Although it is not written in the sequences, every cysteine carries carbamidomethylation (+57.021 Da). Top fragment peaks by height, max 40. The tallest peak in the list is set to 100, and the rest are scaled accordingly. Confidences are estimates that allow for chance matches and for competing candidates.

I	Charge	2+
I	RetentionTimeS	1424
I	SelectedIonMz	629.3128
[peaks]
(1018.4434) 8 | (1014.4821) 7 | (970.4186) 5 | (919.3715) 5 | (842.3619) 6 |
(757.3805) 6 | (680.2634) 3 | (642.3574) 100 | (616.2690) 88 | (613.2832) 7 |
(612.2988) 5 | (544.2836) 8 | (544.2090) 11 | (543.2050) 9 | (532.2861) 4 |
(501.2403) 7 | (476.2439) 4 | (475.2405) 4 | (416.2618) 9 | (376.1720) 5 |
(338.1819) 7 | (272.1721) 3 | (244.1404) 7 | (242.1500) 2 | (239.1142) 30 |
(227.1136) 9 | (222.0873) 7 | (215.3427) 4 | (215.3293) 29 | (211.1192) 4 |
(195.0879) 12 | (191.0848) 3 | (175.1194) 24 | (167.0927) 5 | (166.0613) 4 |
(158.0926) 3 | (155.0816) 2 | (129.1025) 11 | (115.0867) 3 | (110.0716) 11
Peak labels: y1 +R (175.12) | y3 +QL (416.26) | y5 +PE (642.36) | y6 +D (757.38) | y8 +QE (1014.48) | b2 +SR (244.14) | b4 +QE (501.24) | b5 +D (616.27) | b7 +PE (842.36) | b8 +Q (970.42) | y1-NH3 (158.09) | b2-NH3 (227.11) | int. QL (242.15)
Best hit: SRQEDPEQLR
Assignment confidence: 0.99
Alternative assignments: none close
Modifications: none; Calculated mass: 1256.6109 Da; Cleavages seen: 6 of 9; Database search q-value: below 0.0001; Residues the ladder does not order: S1-R2, Q3-E4, P6-E7

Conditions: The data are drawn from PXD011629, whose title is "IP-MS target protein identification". Sample conditions: material: SDS-PAGE gel band of immunoprecipitate; treatment: immunoprecipitation with monoclonal antibody; extract: antibody pull-down, in-gel digest. The protease used was trypsin. Fragmentation by HCD.